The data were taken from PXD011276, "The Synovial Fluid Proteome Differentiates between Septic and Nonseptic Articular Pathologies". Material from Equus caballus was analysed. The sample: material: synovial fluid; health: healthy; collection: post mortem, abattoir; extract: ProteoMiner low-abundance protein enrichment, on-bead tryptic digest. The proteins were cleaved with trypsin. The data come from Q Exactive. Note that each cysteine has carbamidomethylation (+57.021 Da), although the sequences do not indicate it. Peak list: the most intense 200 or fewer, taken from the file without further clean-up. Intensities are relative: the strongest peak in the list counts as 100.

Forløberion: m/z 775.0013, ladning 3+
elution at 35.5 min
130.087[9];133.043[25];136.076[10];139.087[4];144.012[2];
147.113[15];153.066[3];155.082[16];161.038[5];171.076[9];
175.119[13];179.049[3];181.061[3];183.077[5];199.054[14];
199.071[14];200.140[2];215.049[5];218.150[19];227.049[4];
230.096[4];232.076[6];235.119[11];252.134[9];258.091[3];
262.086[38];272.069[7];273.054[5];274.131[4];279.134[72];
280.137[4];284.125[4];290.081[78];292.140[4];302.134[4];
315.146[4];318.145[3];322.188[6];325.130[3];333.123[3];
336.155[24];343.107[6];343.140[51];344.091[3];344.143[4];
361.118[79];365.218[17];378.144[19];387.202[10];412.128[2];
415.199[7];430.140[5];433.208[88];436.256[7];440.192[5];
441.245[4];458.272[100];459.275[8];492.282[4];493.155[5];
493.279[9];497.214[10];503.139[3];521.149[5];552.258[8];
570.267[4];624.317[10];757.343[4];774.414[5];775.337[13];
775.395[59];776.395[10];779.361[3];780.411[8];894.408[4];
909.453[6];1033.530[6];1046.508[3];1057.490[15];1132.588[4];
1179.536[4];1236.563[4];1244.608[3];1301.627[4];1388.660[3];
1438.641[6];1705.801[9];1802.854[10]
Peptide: CEACPPGYSGPTHEGVGMAFAK - 99%
Chemical formula: C99H147N27O32S3
Theoretical neutral mass: 2321.9868 Da
Precursor error: -2.0 ppm
Marked peaks:
130.087: y1-NH3
133.043: a1
136.076: imm(Y)
147.113: y1
200.140: y2-H2O
218.150: y2
252.134: internal PPG
262.086: a2
272.069: b2-H2O
290.081: b2
318.145: internal PGY
333.123: a3
343.107: b3-H2O
361.118: b3
365.218: y3
415.199: internal PPGY
436.256: y4
493.155: a4
503.139: b4-H2O
521.149: b4
624.317: y6
780.411: y8
909.453: y9
1046.508: y10
1244.608: y12
1301.627: y13
1388.660: y14
1705.801: y17
1802.854: y18